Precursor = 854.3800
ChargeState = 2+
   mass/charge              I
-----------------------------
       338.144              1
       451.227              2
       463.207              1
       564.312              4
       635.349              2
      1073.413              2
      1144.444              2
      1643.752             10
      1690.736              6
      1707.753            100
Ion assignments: 1707.75 (p); 564.31 (b5); 635.35 (b6); 451.23 (b4); 1073.41 (y8); 1144.44 (y9); 338.14 (b3); 463.21 (y3)
Likeliest peptide: HAELIANSFM[Oxidation]DQC[Carbamidomethyl]R [probable]
Chemical formula: C70H110N22O24S2
Share of listed intensity explained: 87%
Cleavages seen: 5 of 13
From protein: Ataxin-10 (Atxn10, P28658)
Residues: 271-284
Stretches of unproven order: H1-E3, N7-D11, Q12-R14

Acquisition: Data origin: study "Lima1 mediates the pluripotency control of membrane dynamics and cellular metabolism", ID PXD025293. The sample under study is from Mus musculus. Experimental condition: treatment: proximity-dependent biotinylation of Lima1 interactors; extract: anti-biotin antibody enrichment of biotinylated peptides. Digestion: trypsin. MS/MS acquired on timsTOF Pro. Processing: isotope clusters collapsed and converted to charge 1; other peaks left as measured.